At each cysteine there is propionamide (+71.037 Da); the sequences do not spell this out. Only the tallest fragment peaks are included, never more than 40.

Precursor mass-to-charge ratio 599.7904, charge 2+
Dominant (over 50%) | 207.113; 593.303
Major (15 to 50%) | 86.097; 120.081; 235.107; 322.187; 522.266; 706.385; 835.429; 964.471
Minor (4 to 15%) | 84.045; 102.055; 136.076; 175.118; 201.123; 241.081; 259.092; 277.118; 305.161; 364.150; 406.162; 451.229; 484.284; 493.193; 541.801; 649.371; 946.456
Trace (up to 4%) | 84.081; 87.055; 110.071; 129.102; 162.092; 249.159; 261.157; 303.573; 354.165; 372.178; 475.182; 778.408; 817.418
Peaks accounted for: 175.118 y1 +R; 322.187 y2 +F; 451.229 y3 +E; 522.266 y4 +A; 593.303 y5 +A; 706.385 y6 +I; 835.429 y7 +E; 964.471 y8 +E; 235.107 b2 +SF; 364.150 b3 +E; 493.193 b4 +E; 305.161 y2-NH3; 817.418 y7-H2O; 946.456 y8-H2O; 475.182 b4-H2O; 207.113 a2; 241.081 EE-H2O internal; 259.092 EE internal; 277.118 FE internal; 354.165 EEI-H2O internal; 372.178 EEI internal; 406.162 FEE internal; 84.045 Imm-E-H2O; 86.097 Imm-L/I; 102.055 Imm-E; 120.081 Imm-F
Candidate: SFEEIAAEFR [high]
Precursor mass error: -0.3 ppm | Bonds covered: 8 of 9 | Neutral mass: 1197.566 Da | Order not shown by the fragments: S1-F2

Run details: Taxon: Bos taurus. The sample: strain: German Holstein; material: kidney cortex and medulla; medium: total mixed ration, 15% crude protein. Peptides were generated by digestion with trypsin. Spectra were acquired on Q Exactive HF.